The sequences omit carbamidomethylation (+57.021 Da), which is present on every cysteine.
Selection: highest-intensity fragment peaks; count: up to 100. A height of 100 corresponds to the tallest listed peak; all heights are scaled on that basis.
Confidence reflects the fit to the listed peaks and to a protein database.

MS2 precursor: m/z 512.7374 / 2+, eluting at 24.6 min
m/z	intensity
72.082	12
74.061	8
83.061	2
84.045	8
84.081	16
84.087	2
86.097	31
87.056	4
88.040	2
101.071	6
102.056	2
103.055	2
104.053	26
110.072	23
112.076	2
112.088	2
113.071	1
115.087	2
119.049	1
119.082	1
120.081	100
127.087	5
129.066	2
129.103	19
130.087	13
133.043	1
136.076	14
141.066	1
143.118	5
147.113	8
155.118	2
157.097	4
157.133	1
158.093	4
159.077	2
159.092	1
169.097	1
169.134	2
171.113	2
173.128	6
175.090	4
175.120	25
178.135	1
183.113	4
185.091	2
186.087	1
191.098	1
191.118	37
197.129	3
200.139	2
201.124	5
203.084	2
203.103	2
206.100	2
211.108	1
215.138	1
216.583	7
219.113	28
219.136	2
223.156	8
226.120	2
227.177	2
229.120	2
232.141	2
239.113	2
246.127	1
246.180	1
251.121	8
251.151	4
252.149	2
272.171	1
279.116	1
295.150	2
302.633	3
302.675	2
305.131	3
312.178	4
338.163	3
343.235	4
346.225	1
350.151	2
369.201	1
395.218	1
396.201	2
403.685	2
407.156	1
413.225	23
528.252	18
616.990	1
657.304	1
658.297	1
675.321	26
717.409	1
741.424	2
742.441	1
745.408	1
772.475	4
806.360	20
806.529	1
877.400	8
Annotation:
| m/z | ion |
|---|---|
| 74.061 | imm. T |
| 88.040 | imm. D |
| 104.053 | imm. M |
| 110.072 | imm. H |
| 112.088 | imm. R-NH3 |
| 120.081 | imm. F |
| 158.093 | y(1)-NH3 |
| 175.090 | internal AM-CO |
| 175.120 | y(1) |
| 191.118 | a(2) |
| 203.084 | internal AM |
| 219.113 | b(2) |
| 239.113 | internal TH |
| 251.121 | internal MF-CO |
| 279.116 | internal MF |
| 295.150 | y(2)-NH3 |
| 312.178 | y(2) |
| 338.163 | y(5)^2 |
| 350.151 | b(3) |
| 395.218 | y(3)-H2O |
| 396.201 | y(3)-NH3 |
| 403.685 | y(6)^2 |
| 413.225 | y(3) |
| 528.252 | y(4) |
| 657.304 | y(5)-H2O |
| 658.297 | y(5)-NH3 |
| 675.321 | y(5) |
| 806.360 | y(6) |
| 877.400 | y(7) |
Sequences that fit:
1. FAMFDTHR: 0.99
Modified residues: none | Elemental formula: C46H65N13O12S | Monoisotopic mass: 1023.4596 Da | Intensity explained: 59% | Cleavages seen: 7 of 7

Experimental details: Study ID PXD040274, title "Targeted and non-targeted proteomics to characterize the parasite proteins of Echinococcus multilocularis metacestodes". Material from Echinococcus multilocularis was analysed. Conditions of this sample: material: metacestode vesicle tissue; method: nanoLC C18, Q Exactive, data-dependent label-free. Proteins were subjected to digestion with trypsin. Fragmentation method: HCD.